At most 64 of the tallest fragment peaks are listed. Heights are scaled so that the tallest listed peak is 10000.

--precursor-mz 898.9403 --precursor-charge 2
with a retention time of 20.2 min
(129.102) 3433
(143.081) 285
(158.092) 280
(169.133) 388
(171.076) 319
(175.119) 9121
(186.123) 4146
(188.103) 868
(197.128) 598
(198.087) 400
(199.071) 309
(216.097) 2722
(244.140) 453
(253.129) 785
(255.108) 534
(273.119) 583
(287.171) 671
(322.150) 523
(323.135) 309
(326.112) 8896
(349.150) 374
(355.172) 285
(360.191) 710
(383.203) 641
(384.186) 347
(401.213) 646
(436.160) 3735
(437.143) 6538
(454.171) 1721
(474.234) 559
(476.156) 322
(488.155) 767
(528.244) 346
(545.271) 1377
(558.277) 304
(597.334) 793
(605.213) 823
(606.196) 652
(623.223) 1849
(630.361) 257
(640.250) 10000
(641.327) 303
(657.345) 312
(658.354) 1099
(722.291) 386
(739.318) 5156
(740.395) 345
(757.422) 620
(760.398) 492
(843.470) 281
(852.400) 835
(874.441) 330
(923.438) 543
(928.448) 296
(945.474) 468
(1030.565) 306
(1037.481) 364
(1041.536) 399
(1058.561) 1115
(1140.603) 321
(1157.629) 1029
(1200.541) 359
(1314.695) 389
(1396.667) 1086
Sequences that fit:
* NTGKPVYNAIVWQC[Trioxidation]R (prob. 90%)
Modifications: trioxidation on C14; Formula: C78H121N23O24S; Theoretical neutral mass: 1795.8676 Da; Mass error: -0.8 ppm; Matched intensity: 86%; Bonds covered: 12 of 14; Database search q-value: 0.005; Residues the ladder does not order: N1-T2, P5-V6
Fragment annotation:
175.119,y1
326.112,y2
454.171,y3
640.250,y4
739.318,y5
852.400,y6
923.438,y7
1037.481,y8
1200.541,y9
1396.667,y11
216.097,b2
273.119,b3
401.213,b4
597.334,b6
760.398,b7
874.441,b8
945.474,b9
1058.561,b10
1157.629,b11
158.092,y1-NH3
436.160,y3-H2O
437.143,y3-NH3
623.223,y4-NH3
722.291,y5-NH3
198.087,b2-H2O
199.071,b2-NH3
255.108,b3-H2O
383.203,b4-H2O
384.186,b4-NH3
928.448,b9-NH3
1041.536,b10-NH3
1140.603,b11-NH3
188.103,a2
1030.565,a10
169.133,internal-PV-CO
186.123,internal-GK
197.128,internal-PV
287.171,internal-TGK
349.150,internal-YNA
360.191,internal-PVY
474.234,internal-PVYN
545.271,internal-PVYNA
658.354,internal-PVYNAI

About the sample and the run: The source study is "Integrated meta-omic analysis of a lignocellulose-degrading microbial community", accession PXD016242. Sample conditions: organism: SEM1b microbial consortium (Ruminiclostridium thermocellum, Coprothermobacter proteolyticus, Methanothermobacter thermautotrophicus and others); material: cells from culture; medium: spruce cellulose medium; time: 18 h. Digestion protease: trypsin. The instrument in this experiment was Q Exactive; ions were fragmented by HCD.